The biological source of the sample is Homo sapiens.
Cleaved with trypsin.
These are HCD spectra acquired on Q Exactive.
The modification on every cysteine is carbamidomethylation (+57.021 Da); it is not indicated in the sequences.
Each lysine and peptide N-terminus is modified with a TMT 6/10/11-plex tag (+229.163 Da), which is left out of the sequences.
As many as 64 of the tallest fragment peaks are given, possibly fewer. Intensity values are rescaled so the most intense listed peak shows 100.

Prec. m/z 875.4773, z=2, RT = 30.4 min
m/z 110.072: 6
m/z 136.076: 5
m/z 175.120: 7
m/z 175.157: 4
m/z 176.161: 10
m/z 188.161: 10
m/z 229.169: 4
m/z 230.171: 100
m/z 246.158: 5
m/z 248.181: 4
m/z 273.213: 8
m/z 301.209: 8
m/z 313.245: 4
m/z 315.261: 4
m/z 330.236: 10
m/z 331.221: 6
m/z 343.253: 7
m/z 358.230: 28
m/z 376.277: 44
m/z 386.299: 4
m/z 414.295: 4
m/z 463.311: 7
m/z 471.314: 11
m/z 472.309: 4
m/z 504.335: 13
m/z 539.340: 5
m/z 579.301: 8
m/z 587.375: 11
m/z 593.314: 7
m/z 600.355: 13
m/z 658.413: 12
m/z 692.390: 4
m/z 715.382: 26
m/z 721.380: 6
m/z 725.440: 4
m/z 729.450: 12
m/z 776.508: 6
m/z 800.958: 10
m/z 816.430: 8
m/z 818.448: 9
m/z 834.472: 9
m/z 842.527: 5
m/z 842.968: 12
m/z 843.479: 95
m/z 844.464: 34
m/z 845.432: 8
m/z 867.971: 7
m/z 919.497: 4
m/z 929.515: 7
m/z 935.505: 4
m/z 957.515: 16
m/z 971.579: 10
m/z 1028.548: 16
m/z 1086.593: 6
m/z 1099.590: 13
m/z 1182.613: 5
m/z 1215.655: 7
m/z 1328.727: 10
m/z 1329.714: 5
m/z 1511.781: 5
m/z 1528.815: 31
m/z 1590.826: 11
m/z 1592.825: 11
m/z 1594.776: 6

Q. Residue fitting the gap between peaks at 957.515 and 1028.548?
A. They sit 71.033 apart, and that matches alanine (A) (residue mass 71.037).

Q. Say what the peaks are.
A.
ion	m/z
tag ion	230.171
parent-64(2+)	843.479
y1	376.277
b1	358.230
b4	715.382
b6	957.515
b7	1028.548
b8	1099.590
y2	504.335
b3	600.355
y4-64	658.413
y5-64	729.450
y3-64	587.375
b2	471.314
y7-64	971.579
y10-64	1328.727
a1	330.236
a6	929.515
y6-64	842.527

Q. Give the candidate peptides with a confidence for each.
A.
1. QLEDELAAM[+15.9949]QK [confident]

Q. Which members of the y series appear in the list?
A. y1 and y2.

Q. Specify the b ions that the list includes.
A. b1, b2, b3, b4, b6, b7 and b8.